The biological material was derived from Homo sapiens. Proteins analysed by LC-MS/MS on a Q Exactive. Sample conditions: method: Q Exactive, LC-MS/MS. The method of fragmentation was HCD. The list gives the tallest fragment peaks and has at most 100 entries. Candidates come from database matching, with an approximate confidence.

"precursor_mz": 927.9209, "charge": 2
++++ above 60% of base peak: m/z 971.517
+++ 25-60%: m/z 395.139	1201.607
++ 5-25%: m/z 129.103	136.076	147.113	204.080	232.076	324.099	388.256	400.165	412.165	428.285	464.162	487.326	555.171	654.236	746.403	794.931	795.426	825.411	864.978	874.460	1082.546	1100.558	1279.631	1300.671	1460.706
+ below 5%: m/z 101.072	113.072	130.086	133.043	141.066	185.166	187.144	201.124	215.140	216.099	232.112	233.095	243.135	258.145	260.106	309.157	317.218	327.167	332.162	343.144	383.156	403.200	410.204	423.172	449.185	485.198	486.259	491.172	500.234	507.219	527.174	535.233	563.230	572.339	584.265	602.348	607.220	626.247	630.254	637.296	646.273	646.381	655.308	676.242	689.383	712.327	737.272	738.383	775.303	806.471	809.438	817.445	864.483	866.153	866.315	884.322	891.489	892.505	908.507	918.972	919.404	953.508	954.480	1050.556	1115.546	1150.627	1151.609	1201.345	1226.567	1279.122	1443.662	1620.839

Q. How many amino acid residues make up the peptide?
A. The peptide has 18 residues.

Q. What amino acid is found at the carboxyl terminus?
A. K, that is, lysine.

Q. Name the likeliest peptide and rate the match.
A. C(cam)AYC(cam)VTEPGAGSDVAGIK (confident)

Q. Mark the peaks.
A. y1 = 147.113, y3 = 317.218, y4 = 388.256, y5 = 487.326, y6 = 602.348, y7 = 689.383, y8 = 746.403, y9 = 817.445, y10 = 874.460, y11 = 971.517, y11++ = 486.259, y12 = 1100.558, y13 = 1201.607, y14 = 1300.671, y15 = 1460.706, b2 = 232.076, b3 = 395.139, b4 = 555.171, b5 = 654.236, b7 = 884.322, y1-H2O = 129.103, y1-NH3 = 130.086, y11-H2O = 953.508, y11-NH3 = 954.480, y12-H2O = 1082.546, b6-H2O = 737.272, b7-H2O = 866.315, a1 = 133.043, a2 = 204.080, a4 = 527.174, a5 = 626.247, precursor-NH3++ = 919.404, internal VT = 201.124, internal AGS = 216.099, internal C(cam)V-CO = 232.112, internal C(cam)V = 260.106, internal YC(cam) = 324.099, internal YC(cam)V = 423.172, internal PGAGSD = 485.198, imm Y = 136.076

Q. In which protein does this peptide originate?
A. Medium-chain specific acyl-CoA dehydrogenase, mitochondrial (ACADM, P11310), residues 156 to 173.

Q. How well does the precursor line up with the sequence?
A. The theoretical value, m/z 927.9217, yields a relative error of -0.8 ppm.

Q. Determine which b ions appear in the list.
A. b2, b3, b4, b5 and b7.